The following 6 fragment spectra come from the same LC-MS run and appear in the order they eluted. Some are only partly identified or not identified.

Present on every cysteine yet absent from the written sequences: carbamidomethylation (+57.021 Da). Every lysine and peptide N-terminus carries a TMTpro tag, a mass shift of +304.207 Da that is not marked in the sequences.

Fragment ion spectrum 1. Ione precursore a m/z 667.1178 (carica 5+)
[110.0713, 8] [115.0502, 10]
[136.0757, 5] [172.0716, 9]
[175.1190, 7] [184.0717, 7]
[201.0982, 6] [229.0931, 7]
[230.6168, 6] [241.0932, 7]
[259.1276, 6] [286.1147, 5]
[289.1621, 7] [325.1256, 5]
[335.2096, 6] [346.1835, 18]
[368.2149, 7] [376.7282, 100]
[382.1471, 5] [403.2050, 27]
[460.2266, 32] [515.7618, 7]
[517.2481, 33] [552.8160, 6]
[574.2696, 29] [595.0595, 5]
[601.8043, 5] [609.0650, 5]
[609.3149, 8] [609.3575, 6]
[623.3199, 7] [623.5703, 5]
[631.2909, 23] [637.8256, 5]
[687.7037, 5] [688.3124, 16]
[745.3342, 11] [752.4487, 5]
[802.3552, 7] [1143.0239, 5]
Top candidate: RAHT[+79.9663]PTPGIYMGRPTHSGGGGGGGGGGGGGGGGR, 85%; or other, 15%
Order taken from the database: R1-H3, T4-G8, I9-G22
Peak identities:
376.7282	b4-H3PO4^2+
517.2481	y7
460.2266	y6
574.2696	y8
403.2050	y5
631.2909	y9
346.1835	y4
688.3124	y10
745.3342	y11
115.0502	internal GG
172.0716	internal GGG
110.0713	imm(H)
229.0931	internal GGGG
802.3552	y12
289.1621	y3
175.1190	y1
515.7618	b6-H2O^2+
259.1276	y7^2+
230.6168	y6^2+
335.2096	b3^2+
609.3575	b9-H3PO4^2+
552.8160	b8-H3PO4^2+
752.4487	b4-H3PO4
136.0757	imm(Y)
601.8043	b8^2+

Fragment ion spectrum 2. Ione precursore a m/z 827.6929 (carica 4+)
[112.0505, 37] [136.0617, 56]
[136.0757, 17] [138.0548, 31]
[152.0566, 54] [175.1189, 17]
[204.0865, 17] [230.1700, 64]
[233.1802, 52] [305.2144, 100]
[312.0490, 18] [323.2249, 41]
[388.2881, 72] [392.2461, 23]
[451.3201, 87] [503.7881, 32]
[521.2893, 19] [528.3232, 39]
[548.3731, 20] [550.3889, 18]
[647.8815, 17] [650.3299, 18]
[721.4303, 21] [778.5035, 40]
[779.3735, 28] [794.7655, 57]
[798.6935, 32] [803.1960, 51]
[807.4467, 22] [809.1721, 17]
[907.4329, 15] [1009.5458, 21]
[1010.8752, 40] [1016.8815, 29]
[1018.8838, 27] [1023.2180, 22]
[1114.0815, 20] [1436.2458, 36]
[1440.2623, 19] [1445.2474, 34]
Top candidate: SEEEQSS[+79.9663]SSVKKDETNVK, 30%; or SEEEQS[+79.9663]SSSVKKDETNVK, 25%; or SEEEQSSS[+79.9663]SVKKDETNVK, 20%; or SEEEQSSSS[+79.9663]VKKDETNVK, 20%
Peak identities for the first candidate:
305.2144	whole tag
451.3201	y1
803.1960	prec-H3PO4^4+
779.3735	b4
392.2461	b1
721.4303	y7^2+
1009.5458	y6
521.2893	b2
650.3299	b3
550.3889	y2
907.4329	b5

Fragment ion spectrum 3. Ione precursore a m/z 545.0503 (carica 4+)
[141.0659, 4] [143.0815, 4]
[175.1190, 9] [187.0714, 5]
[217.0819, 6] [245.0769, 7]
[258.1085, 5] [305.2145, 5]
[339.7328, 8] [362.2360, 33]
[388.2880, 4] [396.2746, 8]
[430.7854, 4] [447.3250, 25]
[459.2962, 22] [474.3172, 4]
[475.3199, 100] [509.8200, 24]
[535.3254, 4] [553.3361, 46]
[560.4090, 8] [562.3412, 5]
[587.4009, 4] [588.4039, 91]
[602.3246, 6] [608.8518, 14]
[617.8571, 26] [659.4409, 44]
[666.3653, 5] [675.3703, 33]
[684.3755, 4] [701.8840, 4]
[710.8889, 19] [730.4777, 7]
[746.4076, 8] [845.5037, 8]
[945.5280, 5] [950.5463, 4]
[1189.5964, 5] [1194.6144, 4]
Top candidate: GILAADESTGS[+79.9663]IAKR, 99%
Order taken from the database: S8-S11, A13-K14
Peak identities:
475.3199	b2
588.4039	b3
553.3361	y8-H3PO4^2+
659.4409	b4
362.2360	b1
675.3703	y10-H3PO4^2+
617.8571	y9-H3PO4^2+
447.3250	a2
509.8200	y7-H3PO4^2+
459.2962	y6-H3PO4^2+
710.8889	y11-H3PO4^2+
175.1190	y1
746.4076	y12-H3PO4^2+
845.5037	b6
396.2746	y4^2+
560.4090	a3
339.7328	y3^2+
245.0769	internal DE
730.4777	b5
602.3246	y8^2+
217.0819	internal ES
305.2145	whole tag
187.0714	internal AD
258.1085	internal AAD
143.0815	internal AA
430.7854	y5-H3PO4^2+

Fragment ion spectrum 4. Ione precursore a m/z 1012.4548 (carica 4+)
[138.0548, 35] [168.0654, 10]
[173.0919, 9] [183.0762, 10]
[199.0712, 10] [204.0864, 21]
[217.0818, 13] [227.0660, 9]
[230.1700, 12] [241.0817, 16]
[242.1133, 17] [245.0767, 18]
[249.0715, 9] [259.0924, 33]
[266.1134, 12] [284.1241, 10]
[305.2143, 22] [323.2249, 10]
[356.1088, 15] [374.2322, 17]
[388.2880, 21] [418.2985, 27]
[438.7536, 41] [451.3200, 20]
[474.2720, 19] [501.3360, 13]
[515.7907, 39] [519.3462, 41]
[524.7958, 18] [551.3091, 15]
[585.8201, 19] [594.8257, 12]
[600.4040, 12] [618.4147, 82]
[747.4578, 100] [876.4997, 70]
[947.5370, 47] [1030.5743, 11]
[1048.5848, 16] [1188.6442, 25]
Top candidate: LTVEEATAS[+79.9663]VSEGGGLQGISM[+15.9949]KDSDEEDEEDD, 70%; or LTVEEATASVSEGGGLQGISM[+15.9949]KDS[+79.9663]DEEDEEDD, 5%; or other, 25%
Peak identities for the first candidate:
747.4578	b4
618.4147	b3
876.4997	b5
947.5370	b6
519.3462	b2
259.0924	internal EE
418.2985	b1
1188.6442	b9-H3PO4
305.2143	whole tag
245.0767	internal DE
1048.5848	b7
241.0817	internal EE-H2O
217.0818	internal SE
501.3360	b2-H2O
600.4040	b3-H2O
1030.5743	b7-H2O
199.0712	internal SE-H2O
227.0660	internal DE-H2O
173.0919	internal AT
249.0715	y2

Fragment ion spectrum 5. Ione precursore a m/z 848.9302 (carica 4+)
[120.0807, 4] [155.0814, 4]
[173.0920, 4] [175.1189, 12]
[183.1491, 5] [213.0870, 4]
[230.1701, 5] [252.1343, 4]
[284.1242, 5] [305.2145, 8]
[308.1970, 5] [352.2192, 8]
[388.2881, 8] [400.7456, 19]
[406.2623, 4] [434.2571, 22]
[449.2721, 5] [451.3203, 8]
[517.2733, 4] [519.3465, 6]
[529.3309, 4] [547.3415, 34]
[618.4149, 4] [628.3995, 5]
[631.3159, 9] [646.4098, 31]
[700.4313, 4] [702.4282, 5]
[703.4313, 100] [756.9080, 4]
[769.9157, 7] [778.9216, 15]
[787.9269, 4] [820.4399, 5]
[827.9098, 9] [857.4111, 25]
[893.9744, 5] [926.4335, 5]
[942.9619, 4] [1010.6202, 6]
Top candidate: ELVGPPLAETVFT[+79.9663]PKTS[+79.9663]PENVQDR, 95%
Order taken from the database: P5-L7, A8-T13, P14-S17, P18-E19, V21-D23
Peak identities:
703.4313	b4
547.3415	b2
646.4098	b3
857.4111	y7
434.2571	b1
778.9216	y11-H3PO4^2+
175.1189	y1
827.9098	y11^2+
631.3159	y5
305.2145	whole tag
1010.6202	b7
519.3465	a2
926.4335	y8-H3PO4
628.3995	b3-H2O
308.1970	internal PPL
120.0807	imm(F)
517.2733	y4
618.4149	a3
155.0814	internal GP
529.3309	b2-H2O
406.2623	a1
942.9619	y13-H3PO4^2+
252.1343	internal GPP

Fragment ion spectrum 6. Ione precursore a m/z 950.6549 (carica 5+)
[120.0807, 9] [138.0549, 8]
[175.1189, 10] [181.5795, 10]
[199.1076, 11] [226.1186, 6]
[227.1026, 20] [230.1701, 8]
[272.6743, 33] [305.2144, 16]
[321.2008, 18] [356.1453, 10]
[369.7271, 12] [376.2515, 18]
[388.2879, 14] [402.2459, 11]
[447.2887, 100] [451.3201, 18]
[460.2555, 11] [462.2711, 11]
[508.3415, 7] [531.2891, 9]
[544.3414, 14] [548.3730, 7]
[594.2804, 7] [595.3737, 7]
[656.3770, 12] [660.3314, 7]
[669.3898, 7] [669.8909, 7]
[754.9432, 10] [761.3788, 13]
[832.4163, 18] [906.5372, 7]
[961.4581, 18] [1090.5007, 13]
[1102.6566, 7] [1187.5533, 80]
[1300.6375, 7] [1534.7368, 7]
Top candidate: AAPPPPALT[+79.9663]PDSQTVDSSCKT[+79.9663]PEVSFLPEEATEEAGVR, 30%; or AAPPPPALT[+79.9663]PDSQTVDS[+79.9663]SCKTPEVSFLPEEATEEAGVR, 10%; or AAPPPPALT[+79.9663]PDS[+79.9663]QTVDSSCKTPEVSFLPEEATEEAGVR, 10%; or AAPPPPALT[+79.9663]PDSQTVDSS[+79.9663]CKTPEVSFLPEEATEEAGVR, 10%; or other, 40%
Peak identities for the first candidate:
447.2887	b2
1187.5533	y11
227.1026	internal PE
376.2515	b1
832.4163	y8
961.4581	y9
305.2144	whole tag
544.3414	b3
761.3788	y7
1090.5007	y10
199.1076	internal PE-CO
402.2459	y4
460.2555	internal PPPPA
356.1453	internal PEE
175.1189	y1
531.2891	y5
120.0807	imm(F)
594.2804	y11^2+
906.5372	b7
1300.6375	y12
1534.7368	y14
660.3314	y6
1102.6566	b9-H3PO4

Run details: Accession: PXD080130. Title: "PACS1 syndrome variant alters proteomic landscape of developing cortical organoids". Organism of origin: Homo sapiens. Sample conditions: material: cortical organoids. Peptides were produced with trypsin as the protease. Acquisition details: instrument Orbitrap Fusion Lumos, fragmentation HCD.